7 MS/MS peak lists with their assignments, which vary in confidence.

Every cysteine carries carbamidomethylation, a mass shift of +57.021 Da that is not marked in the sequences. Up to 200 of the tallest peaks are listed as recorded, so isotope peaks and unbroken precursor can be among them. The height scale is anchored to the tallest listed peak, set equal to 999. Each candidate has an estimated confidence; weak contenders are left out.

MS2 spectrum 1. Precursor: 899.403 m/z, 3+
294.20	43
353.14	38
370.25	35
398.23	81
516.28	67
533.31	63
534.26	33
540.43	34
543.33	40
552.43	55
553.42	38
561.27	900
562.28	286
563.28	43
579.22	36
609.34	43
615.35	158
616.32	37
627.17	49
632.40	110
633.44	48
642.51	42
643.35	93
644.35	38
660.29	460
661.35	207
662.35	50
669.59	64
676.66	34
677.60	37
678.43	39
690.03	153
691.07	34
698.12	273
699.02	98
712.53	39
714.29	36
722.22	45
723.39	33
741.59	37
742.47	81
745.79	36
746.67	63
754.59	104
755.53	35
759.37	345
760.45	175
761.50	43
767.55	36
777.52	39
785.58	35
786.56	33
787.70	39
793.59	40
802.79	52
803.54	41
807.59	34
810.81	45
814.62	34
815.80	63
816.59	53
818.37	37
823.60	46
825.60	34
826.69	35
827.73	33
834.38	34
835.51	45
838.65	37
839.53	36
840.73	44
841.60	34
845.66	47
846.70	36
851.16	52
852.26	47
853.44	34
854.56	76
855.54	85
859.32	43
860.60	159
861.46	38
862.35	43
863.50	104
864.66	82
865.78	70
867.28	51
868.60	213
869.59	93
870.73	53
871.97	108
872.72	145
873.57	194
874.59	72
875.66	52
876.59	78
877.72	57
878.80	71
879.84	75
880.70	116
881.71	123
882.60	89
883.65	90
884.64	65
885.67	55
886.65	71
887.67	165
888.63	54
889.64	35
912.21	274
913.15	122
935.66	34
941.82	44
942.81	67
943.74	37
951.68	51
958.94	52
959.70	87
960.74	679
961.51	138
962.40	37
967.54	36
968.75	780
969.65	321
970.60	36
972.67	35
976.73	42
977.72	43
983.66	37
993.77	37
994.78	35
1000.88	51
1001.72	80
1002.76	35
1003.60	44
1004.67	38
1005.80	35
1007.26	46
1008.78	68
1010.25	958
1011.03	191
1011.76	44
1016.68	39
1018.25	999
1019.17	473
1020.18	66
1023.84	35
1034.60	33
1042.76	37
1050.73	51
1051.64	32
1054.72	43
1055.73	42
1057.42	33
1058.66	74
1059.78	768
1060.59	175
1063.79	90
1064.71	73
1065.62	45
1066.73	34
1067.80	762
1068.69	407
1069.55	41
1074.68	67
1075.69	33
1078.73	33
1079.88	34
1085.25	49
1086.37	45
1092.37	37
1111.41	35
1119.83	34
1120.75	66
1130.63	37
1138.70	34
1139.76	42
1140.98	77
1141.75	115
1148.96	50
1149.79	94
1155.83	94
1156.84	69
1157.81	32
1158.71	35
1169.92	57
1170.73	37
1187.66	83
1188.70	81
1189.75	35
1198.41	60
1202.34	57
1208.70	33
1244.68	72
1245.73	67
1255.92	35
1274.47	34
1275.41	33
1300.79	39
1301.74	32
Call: none found

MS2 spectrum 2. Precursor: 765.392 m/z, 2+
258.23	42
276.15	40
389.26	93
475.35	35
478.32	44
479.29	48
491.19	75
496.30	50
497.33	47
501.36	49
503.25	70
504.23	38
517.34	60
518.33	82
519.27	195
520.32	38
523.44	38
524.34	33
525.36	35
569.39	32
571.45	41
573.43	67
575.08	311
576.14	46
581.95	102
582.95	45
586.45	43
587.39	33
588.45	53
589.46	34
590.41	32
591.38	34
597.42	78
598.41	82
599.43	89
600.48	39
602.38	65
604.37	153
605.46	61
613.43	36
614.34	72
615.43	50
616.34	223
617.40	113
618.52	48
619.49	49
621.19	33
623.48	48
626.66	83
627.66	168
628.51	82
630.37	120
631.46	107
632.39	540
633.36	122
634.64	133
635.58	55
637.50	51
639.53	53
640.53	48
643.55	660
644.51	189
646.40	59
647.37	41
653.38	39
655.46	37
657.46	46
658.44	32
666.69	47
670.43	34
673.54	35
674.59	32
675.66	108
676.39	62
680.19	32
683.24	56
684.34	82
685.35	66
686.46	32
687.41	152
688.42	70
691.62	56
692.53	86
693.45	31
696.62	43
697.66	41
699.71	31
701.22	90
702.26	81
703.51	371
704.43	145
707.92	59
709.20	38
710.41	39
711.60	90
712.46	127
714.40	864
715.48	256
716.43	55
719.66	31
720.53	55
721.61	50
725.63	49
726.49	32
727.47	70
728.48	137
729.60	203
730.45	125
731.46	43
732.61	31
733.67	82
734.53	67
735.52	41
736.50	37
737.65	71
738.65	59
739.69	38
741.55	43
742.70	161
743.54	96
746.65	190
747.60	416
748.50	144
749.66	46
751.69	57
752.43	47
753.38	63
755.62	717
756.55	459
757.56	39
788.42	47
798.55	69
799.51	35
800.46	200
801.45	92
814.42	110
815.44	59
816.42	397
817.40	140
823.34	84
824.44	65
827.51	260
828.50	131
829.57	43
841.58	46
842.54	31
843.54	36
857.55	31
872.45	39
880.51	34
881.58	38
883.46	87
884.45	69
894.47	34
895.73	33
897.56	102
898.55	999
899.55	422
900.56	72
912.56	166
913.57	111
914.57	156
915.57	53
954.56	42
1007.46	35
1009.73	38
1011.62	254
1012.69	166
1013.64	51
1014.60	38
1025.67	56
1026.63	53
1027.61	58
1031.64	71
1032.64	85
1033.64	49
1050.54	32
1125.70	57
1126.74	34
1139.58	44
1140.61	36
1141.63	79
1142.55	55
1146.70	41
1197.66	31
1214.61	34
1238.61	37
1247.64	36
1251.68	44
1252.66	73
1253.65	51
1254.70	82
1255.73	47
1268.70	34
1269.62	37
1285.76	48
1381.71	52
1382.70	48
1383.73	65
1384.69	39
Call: YSDH(+15.99)IALPVEIEK, probability 0.55
Identified fragments: 276.15 y2 | 389.26 y3 | 491.19 a4 | 518.33 y4 | 519.27 b4 | 520.32 b4 isotope | 604.37 a5 | 614.34 b5-H2O | 617.40 y5 | 618.52 y5 isotope | 632.39 b5 | 633.36 b5 isotope | 692.53 b12^2+ | 703.51 b6 | 704.43 b6 isotope | 714.40 y6 | 715.48 y6 isotope | 816.42 b7 | 817.40 b7 isotope | 827.51 y7 | 828.50 y7 isotope | 880.51 y8-H2O | 898.55 y8 | 899.55 y8 isotope | 1011.62 y9 | 1012.69 y9 isotope | 1141.63 b10 | 1142.55 b10 isotope | 1146.70 y10-H2O | 1254.70 b11 | 1255.73 b11 isotope | 1383.73 b12 | 1384.69 b12 isotope

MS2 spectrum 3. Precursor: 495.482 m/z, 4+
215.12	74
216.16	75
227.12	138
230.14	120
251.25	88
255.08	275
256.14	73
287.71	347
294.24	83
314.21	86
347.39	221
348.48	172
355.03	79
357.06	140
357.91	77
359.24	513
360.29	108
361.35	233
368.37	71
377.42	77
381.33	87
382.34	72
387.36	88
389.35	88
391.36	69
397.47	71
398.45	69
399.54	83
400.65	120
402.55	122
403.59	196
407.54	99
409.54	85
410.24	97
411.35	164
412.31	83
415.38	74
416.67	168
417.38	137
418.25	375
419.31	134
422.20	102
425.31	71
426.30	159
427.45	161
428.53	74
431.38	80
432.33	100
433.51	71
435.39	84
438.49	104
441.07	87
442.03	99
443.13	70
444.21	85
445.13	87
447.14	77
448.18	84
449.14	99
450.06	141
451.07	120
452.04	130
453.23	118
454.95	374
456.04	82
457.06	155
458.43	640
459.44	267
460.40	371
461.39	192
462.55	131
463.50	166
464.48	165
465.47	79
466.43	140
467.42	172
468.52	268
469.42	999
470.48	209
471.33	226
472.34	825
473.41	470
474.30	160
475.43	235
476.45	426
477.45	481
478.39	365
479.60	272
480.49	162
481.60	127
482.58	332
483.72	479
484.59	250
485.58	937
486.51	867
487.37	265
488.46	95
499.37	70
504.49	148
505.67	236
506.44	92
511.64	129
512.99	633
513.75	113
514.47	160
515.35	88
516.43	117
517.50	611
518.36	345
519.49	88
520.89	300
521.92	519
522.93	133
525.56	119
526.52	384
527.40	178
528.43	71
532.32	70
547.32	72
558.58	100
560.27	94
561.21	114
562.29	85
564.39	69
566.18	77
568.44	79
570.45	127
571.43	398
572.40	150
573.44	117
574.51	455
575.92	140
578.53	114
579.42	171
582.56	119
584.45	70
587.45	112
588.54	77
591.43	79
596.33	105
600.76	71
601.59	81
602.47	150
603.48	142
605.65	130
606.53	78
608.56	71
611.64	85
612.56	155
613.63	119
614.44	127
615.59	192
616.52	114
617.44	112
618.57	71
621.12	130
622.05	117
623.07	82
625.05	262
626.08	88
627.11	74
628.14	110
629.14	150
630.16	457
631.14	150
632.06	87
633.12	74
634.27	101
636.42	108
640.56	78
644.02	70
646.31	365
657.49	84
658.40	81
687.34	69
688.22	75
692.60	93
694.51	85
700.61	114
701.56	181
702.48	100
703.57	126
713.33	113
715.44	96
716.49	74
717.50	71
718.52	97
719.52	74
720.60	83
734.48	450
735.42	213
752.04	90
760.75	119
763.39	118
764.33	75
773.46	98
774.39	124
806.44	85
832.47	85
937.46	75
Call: HIAHDFTDPLTW(+31.99)SHNR, probability 0.85
Identified fragments: 251.25 b2 | 287.71 b5^2+ | 426.30 y3 | 469.42 b8^2+ or y11^3+ | 521.92 y8^2+ | 574.51 b10^2+ | 579.42 y9^2+ | 625.05 b11^2+ | 630.16 y10^2+ | 832.47 y6 | 937.46 b8

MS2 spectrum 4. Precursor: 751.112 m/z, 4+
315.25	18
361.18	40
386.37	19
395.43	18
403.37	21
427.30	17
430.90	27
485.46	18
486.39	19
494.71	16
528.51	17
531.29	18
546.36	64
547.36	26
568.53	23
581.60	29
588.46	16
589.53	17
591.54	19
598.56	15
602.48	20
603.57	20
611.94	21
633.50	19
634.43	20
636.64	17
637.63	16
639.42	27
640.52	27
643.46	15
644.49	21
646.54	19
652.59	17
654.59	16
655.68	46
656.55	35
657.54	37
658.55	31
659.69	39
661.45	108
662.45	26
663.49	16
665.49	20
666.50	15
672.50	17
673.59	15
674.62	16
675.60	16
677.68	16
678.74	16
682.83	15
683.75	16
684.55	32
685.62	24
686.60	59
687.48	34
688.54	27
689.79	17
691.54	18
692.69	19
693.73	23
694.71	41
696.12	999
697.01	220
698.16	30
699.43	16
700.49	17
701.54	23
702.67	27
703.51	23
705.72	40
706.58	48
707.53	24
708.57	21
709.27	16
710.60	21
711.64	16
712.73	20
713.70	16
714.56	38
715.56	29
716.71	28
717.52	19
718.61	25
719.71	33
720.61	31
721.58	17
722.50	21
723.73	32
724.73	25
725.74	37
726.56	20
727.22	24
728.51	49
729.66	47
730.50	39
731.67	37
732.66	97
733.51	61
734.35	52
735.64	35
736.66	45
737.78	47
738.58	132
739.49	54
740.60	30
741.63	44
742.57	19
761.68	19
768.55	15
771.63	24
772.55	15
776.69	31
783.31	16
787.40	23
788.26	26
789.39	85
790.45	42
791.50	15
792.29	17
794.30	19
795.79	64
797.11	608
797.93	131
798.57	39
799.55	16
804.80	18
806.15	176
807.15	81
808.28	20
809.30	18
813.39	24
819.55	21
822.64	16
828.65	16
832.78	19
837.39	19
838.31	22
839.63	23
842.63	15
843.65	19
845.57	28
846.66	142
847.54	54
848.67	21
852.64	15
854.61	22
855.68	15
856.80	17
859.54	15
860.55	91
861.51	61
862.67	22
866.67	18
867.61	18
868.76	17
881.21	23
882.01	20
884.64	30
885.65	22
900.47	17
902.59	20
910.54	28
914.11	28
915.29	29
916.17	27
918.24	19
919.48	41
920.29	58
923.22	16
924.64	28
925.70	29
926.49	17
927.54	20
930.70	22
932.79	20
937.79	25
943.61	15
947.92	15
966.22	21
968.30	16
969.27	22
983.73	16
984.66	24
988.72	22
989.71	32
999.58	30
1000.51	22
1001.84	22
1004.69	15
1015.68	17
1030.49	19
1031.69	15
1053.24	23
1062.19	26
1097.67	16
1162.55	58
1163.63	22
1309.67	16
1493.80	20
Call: LIEATEGGLDYFTTVPASFQAQDGQWR isolated at M+1, probability 0.95
Identified fragments: 361.18 y2 | 546.36 y4 | 547.36 y4 isotope | 657.54 b6 | 661.45 y5 | 662.45 y5 isotope | 696.12 y12^2+ | 714.56 b7 | 789.39 y6 | 790.45 y6 isotope | 797.11 b15-H2O^2+ | 806.15 b15^2+ | 846.66 y15^2+ | 860.55 y7 | 861.51 y7 isotope | 884.64 b9 | 999.58 b10 | 1000.51 b10 isotope | 1162.55 b11 | 1163.63 b11 isotope

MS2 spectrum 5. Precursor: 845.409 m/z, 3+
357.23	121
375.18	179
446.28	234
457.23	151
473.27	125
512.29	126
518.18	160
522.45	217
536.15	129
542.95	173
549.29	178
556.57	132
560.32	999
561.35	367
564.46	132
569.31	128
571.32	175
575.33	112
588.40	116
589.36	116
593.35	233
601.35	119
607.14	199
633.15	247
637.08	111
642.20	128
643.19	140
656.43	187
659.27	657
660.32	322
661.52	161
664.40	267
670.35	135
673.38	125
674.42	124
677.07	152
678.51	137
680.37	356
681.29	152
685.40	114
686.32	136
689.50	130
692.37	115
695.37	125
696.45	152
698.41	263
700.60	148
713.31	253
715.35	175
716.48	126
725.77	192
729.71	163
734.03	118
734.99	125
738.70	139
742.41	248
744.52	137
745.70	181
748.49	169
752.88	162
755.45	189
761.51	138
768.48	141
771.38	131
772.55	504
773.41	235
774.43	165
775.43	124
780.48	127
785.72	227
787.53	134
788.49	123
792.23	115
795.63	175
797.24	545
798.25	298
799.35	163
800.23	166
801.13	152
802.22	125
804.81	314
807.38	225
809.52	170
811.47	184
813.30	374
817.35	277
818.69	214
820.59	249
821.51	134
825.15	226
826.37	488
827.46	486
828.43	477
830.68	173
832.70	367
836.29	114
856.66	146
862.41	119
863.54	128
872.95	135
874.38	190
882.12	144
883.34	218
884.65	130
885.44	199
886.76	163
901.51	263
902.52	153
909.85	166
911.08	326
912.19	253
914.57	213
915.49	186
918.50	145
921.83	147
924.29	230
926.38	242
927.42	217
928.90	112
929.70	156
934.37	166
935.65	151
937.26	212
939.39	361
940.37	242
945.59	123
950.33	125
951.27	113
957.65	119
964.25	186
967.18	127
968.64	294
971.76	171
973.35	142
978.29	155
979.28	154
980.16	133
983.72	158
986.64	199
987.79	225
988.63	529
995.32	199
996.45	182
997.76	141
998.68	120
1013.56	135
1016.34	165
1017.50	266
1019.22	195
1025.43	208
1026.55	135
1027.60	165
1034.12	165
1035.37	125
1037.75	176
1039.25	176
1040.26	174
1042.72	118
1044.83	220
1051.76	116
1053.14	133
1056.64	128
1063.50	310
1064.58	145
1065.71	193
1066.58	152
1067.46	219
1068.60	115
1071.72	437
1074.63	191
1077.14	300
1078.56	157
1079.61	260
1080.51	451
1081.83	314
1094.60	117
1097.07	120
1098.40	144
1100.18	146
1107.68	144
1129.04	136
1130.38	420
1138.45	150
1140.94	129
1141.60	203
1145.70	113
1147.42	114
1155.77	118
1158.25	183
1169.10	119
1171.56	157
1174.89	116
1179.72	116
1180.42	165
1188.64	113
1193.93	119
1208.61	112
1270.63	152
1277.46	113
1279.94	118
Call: no confident match

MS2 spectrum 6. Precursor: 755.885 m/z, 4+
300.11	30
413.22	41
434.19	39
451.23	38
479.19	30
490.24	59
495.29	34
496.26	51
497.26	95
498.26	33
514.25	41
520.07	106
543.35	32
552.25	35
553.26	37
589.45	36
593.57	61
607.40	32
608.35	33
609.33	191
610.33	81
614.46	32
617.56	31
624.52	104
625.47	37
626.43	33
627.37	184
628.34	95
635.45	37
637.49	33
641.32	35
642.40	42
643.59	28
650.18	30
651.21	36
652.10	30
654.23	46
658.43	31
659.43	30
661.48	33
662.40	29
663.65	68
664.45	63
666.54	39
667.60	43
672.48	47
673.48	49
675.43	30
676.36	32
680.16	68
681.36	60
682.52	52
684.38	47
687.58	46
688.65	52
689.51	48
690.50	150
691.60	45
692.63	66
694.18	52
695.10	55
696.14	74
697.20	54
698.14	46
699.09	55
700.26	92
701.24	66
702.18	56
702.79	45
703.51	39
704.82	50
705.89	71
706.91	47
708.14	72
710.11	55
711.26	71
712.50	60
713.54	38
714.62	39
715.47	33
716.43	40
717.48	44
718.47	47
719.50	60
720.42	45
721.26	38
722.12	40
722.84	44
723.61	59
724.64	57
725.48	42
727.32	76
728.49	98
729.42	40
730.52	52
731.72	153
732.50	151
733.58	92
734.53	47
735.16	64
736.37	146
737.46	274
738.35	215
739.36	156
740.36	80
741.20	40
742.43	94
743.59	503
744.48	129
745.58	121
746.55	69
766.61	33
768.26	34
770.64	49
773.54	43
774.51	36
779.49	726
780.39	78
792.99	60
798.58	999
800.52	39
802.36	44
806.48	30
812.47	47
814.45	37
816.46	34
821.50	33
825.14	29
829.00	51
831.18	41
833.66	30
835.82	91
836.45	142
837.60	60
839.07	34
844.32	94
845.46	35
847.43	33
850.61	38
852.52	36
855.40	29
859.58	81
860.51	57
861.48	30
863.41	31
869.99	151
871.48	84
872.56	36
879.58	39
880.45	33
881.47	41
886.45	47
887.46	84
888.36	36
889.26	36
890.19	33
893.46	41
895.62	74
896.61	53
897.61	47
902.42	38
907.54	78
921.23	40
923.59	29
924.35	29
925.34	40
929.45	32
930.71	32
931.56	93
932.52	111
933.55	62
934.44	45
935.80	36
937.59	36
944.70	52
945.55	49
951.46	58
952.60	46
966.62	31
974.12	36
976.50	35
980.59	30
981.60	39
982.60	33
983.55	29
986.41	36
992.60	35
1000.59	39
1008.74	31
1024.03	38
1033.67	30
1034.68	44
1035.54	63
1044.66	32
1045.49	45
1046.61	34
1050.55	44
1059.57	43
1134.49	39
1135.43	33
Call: DIALTIPNLPADEVPVGKDENDNVEVSR isolated at M+1, probability 0.90
Identified fragments: 300.11 b3 | 413.22 b4 | 520.07 y14^3+ | 609.33 b6-H2O | 610.33 b6-H2O isotope | 627.37 b6 | 628.34 b6 isotope | 690.50 y19^3+ | 779.49 y14^2+ | 798.58 y22^3+ | 836.45 y23^3+ | 869.99 y24^3+ | 932.52 y8

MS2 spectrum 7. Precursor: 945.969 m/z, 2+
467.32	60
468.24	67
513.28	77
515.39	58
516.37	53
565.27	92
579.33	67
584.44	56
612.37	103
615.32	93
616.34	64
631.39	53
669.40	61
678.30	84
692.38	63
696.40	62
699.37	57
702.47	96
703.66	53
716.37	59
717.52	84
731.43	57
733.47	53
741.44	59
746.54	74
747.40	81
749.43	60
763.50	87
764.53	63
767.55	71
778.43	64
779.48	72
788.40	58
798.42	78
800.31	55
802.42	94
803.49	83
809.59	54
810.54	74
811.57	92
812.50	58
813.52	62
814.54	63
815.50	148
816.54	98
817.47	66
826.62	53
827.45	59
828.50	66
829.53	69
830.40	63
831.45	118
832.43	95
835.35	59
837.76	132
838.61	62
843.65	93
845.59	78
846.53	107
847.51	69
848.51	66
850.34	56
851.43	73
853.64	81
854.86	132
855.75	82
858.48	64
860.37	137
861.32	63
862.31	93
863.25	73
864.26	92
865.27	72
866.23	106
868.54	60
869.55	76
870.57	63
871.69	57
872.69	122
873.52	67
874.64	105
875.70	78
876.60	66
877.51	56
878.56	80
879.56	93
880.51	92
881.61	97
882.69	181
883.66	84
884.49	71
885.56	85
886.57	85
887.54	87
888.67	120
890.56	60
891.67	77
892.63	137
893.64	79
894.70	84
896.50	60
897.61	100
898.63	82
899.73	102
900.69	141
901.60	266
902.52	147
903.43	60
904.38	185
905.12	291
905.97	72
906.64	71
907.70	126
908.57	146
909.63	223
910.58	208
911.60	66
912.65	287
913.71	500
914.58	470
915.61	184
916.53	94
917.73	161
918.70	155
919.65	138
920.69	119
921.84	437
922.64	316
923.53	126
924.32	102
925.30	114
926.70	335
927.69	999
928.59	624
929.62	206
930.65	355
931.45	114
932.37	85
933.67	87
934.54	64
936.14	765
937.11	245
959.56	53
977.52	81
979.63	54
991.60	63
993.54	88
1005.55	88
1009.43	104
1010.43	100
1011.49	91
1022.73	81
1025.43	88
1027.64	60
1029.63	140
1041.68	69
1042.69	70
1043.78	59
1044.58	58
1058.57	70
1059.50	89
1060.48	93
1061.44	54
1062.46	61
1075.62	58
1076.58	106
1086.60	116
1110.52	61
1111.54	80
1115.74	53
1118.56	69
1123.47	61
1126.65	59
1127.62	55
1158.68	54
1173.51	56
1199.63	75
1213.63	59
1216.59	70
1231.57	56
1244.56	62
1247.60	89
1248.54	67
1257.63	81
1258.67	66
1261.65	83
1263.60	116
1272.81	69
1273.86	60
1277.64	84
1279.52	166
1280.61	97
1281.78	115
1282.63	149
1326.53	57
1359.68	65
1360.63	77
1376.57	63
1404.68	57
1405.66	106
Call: AAGAELVGM(+31.99)EDLADQIKK, probability 0.90
Identified fragments: 513.28 b6 | 612.37 b7 | 631.39 y5 | 669.40 b8 | 702.47 y6 | 703.66 y6 isotope | 815.50 y7 | 816.54 y7 isotope | 930.65 y8 | 931.45 y8 isotope | 1059.50 y9 | 1076.58 b11 | 1279.52 y11 | 1280.61 y11 isotope | 1360.63 y12-H2O

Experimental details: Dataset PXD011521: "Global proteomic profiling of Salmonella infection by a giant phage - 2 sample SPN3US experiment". Enzyme used for proteolysis: trypsin. Source instrument: LTQ Orbitrap Velos. Fragment tolerance: 0.5 m/z.